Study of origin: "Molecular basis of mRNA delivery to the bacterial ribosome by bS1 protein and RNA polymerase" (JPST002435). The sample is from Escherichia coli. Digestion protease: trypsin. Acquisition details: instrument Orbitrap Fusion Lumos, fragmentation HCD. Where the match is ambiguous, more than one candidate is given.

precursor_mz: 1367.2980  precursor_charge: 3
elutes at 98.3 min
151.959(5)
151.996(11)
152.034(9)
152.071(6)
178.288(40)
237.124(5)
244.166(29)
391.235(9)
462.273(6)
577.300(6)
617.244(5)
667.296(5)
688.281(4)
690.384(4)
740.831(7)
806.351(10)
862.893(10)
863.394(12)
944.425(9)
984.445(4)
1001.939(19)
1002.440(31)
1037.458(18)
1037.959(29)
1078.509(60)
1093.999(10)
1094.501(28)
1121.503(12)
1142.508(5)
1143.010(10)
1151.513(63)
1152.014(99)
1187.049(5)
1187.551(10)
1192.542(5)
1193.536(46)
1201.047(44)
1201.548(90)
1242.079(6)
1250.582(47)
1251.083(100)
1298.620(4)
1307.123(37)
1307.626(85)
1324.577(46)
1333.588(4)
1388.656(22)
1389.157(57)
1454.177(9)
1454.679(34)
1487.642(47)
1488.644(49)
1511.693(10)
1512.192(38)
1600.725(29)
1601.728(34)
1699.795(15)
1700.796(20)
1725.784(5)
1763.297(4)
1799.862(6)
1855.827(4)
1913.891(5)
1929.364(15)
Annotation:
- 244.166: y2
- 391.235: y3
- 462.273: y4
- 577.300: y5
- 690.384: y6
- 1078.509: y9
- 1193.536: y10
- 1324.577: y11
- 1487.642: y12
- 1600.725: y13
- 1699.795: y14
- 1913.891: y16
- 984.445: b9
- 1121.503: b10
- 1333.588: b12
- 667.296: b12++
- 740.831: b13++
- 806.351: b14++
- 862.893: b15++
- 944.425: b16++
- 1001.939: b17++
- 1037.458: b18++
- 1093.999: b19++
- 1151.513: b20++
- 1201.047: b21++
- 1250.582: b22++
- 1307.123: b23++
- 1388.656: b24++
- 1454.177: b25++
- 1511.693: b26++
- 1142.508: b20-H2O++
- 1143.010: b20-NH3++
- 1192.542: b21-NH3++
- 1242.079: b22-NH3++
- 1298.620: b23-NH3++
- 237.124: a2
- 617.244: int(PMC(+57.02)LD)
- 688.281: int(PMC(+57.02)LDA)
- 863.394: b15++ iso1
- 1002.440: b17++ iso1
- 1037.959: b18++ iso1
- 1152.014: b20++ iso1
- 1201.548: b21++ iso1
- 1251.083: b22++ iso1
- 1307.626: b23++ iso1
- 1389.157: b24++ iso1
- 1488.644: y12 iso1
- 1601.728: y13 iso1
- 1700.796: y14 iso1
Call: TYLN(-17.03)GDHVTHPDFMLYDALDVVLYMDPMC(+57.02)LDAFPK (moderate)
Precursor neutral mass: 4098.872 Da